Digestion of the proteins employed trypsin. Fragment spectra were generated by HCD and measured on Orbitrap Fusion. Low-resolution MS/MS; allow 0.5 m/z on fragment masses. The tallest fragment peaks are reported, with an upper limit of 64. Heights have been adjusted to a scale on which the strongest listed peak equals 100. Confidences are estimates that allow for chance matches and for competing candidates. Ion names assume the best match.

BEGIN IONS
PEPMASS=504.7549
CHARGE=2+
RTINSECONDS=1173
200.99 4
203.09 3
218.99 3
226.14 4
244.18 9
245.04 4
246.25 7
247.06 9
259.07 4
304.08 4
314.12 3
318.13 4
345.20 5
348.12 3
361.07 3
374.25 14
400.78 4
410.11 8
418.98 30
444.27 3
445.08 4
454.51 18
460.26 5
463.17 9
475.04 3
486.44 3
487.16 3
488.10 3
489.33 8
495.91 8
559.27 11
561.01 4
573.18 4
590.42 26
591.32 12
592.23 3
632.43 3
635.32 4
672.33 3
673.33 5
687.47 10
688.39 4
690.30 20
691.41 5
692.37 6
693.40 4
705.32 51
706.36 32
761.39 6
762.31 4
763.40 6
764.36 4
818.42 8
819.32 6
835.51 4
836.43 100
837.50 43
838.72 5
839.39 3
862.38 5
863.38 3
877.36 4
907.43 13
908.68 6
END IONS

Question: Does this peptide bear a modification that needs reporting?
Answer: None.

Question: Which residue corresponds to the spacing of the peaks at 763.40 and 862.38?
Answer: The difference is 98.98, which corresponds to valine (V), residue mass 99.07.

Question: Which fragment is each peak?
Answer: 246.25 y2 +VK, 374.25 y3 +K, 489.33 y4 +D, 590.42 y5 +T, 705.32 y6 +D, 836.43 y7 +M, 907.43 y8 +A, 454.51 y8²⁺, 304.08 b3 +TAM, 635.32 b6 +DTD, 763.40 b7 +K, 862.38 b8 +V, 687.47 y6-H2O, 818.42 y7-H2O, 418.98 b4 or y7²⁺, 495.91 p-H2O²⁺, 591.32 y5 M+1, 837.50 y7 M+1

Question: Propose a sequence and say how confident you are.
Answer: TAMDTDKVK (0.99)

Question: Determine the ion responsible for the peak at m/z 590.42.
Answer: Identity of m/z 590.42: y5 - the last 5 residues (TDKVK), charge 1+.

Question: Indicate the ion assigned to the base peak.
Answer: You are looking at y7 at m/z 836.43, which corresponds to the last 7 residues (MDTDKVK), charge 1+.

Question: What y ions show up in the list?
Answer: y2, y3, y4, y5, y6, y7 and y8.